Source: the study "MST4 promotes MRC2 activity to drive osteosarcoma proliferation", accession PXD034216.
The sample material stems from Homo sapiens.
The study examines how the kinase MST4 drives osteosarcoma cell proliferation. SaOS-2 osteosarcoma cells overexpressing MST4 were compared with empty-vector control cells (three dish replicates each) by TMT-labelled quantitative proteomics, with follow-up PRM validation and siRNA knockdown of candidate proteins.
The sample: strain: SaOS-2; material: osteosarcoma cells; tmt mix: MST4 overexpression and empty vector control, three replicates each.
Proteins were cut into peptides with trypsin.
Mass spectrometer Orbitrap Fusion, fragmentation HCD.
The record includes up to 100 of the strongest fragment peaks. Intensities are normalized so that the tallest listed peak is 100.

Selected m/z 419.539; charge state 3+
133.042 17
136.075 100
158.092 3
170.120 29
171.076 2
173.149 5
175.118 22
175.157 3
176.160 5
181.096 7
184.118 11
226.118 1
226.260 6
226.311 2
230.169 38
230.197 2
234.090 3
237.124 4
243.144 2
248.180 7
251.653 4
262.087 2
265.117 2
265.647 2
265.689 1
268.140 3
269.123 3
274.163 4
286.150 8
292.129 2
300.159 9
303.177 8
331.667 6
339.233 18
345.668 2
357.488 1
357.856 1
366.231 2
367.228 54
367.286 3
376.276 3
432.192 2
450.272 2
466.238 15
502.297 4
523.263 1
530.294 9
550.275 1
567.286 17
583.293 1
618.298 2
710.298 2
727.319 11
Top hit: [TMT6plex]-HYC[Carbamidomethyl]TYQR
Confidence: very high
Next best: none
Modified residues: a TMT 6/10/11-plex tag on the N-terminus and carbamidomethylation on C3 | Molecular formula: C52[13C]4H82N15[15N]O15S | Matched intensity: 74% | Cleavages seen: 6 of 6 | Protein's organism: Homo sapiens | Measured neutral mass: 1255.595 Da
Peak labels:
m/z 133.042: imm(C(cam))
m/z 136.075: imm(Y)
m/z 158.092: y1-NH3
m/z 175.118: y1
m/z 184.118: b1^2+
m/z 230.169: cleaved tag
m/z 234.090: internal-C[Carbamidomethyl]T-CO
m/z 237.124: internal-TY-CO
m/z 262.087: internal-C[Carbamidomethyl]T
m/z 265.117: internal-TY
m/z 265.647: b2^2+
m/z 286.150: y2-NH3
m/z 292.129: internal-YQ
m/z 303.177: y2
m/z 339.233: a1
m/z 345.668: b3^2+
m/z 367.228: b1
m/z 466.238: y3
m/z 502.297: a2
m/z 530.294: b2
m/z 567.286: y4
m/z 710.298: y5-NH3
m/z 727.319: y5